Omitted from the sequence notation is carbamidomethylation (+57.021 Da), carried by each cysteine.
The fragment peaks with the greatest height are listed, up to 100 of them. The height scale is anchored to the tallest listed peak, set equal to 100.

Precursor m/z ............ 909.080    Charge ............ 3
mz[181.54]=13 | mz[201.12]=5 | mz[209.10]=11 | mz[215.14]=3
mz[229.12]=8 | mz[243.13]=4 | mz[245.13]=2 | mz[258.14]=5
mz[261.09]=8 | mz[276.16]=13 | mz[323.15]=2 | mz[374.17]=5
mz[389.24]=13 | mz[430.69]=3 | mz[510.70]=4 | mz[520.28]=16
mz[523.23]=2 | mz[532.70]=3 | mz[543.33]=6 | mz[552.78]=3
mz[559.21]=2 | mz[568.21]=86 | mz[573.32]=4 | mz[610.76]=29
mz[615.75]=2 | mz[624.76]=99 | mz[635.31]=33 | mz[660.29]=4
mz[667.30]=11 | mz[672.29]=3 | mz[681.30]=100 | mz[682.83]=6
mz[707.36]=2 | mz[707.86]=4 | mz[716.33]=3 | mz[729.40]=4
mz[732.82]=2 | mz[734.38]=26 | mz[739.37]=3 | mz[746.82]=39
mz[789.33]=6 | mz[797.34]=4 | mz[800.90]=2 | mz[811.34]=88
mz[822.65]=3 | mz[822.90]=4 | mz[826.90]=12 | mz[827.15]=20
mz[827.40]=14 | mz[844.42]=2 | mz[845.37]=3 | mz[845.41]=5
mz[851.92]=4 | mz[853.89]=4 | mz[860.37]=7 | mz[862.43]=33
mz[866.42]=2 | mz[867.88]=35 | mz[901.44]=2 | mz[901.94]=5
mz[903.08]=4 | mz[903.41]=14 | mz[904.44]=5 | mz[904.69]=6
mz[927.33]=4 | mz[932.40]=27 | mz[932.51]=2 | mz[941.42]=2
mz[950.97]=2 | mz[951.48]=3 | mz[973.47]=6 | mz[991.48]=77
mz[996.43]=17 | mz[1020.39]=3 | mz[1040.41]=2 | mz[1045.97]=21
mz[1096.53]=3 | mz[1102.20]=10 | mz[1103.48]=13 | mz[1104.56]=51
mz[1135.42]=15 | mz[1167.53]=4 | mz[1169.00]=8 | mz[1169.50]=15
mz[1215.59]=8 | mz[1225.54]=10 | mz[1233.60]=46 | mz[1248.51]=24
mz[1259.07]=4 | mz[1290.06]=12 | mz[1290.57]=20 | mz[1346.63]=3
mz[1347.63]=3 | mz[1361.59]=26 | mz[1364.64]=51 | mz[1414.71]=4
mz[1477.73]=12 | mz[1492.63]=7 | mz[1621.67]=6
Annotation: 201.12: int(DL-CO), 209.10: b2, 215.14: int(EI-CO), 229.12: int(DL), 243.13: int(EI), 245.13: int(LM), 258.14: y2-H2O, 261.09: int(ME), 276.16: y2, 323.15: b3, 374.17: int(LME), 389.24: y3, 430.69: b8++, 510.70: b9++, 520.28: y4, 523.23: b5, 552.78: y9++, 559.21: b10-H2O++, 568.21: b10++, 615.75: b11-H2O++, 624.76: b11++, 635.31: y5, 660.29: b6, 672.29: b12-H2O++, 681.30: b12++, 682.83: y11++, 734.38: y6, 739.37: y12++, 746.82: b13++, 789.33: b7, 811.34: b14++, 844.42: y7-H2O, 845.41: y7-NH3, 860.37: b8, 862.43: y7, 867.88: b15++, 903.08: prec-H2O+++, 903.41: prec-NH3+++, 932.40: b16++, 973.47: y8-H2O, 991.48: y8, 996.43: b17++, 1020.39: b9, 1045.97: b18++, 1103.48: b19++, 1104.56: y9, 1135.42: b10, 1169.00: b20++, 1169.50: b20++ isotope, 1215.59: y10-H2O, 1225.54: b21++, 1233.60: y10, 1248.51: b11, 1259.07: y21++, 1290.06: b22++, 1290.57: b22++ isotope, 1346.63: y11-H2O, 1347.63: y11-NH3, 1361.59: b12, 1364.64: y11, 1477.73: y12, 1492.63: b13, 1621.67: b14
Proposed sequence: AHNAEHEACDLLMEIEQVDMLEK [almost certain]
Chemical formula: C113H181N31O41S3
Calculated monoisotopic mass: 2724.2193 Da
Cleavages seen: 20 of 22
Protein's organism: Homo sapiens
Measured neutral mass: 2724.218 Da
Termini: one end was not made by the enzyme

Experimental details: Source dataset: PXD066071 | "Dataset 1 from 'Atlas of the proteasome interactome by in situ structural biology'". The sample was taken from Homo sapiens. Cells crosslinked with SDA and UV, streptavidin pull-down, TEV elution, digestion; peptides fractionated by size exclusion (Superdex 30) then SCX; Orbitrap Eclipse, BoxCar acquisition, optional FAIMS. Sample conditions: treatment: in situ SDA crosslinking with UV; fraction: SEC fraction 6. The digest was prepared with trypsin. The spectra were recorded on Orbitrap Eclipse.